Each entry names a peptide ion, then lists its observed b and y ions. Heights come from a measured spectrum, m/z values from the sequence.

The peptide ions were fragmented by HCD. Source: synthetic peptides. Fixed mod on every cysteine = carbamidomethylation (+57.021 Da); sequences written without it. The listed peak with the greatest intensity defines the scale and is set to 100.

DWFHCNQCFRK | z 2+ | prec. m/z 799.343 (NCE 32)
147.113 4 y1
302.114 60 b2
303.214 9 y2
450.282 7 y3
506.726 8 y7 2+
575.256 93 y8 2+
586.241 16 b4
610.313 16 y4
648.790 53 y9 2+
726.290 11 b10 2+
738.372 10 y5
741.830 28 y10 2+
746.271 6 b5
852.414 38 y6
1012.445 100 y7
1149.504 65 y8
1296.573 20 y9

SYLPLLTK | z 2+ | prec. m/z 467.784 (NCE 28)
147.113 4 y1
248.160 5 y2
251.103 71 b2
286.194 9 y5 2+
342.736 10 y6 2+
361.245 6 y3
364.187 8 b3
474.329 2 y4
571.381 100 y5
684.465 71 y6

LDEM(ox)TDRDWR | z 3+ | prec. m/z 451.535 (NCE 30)
175.119 7 y1
229.118 8 b2
316.667 11 y4 2+
361.198 100 y2
374.180 2 y5 2+
424.704 4 y6 2+
476.225 2 y3
498.222 5 y7 2+
562.743 23 y8 2+
620.257 59 y9 2+
632.326 1 y4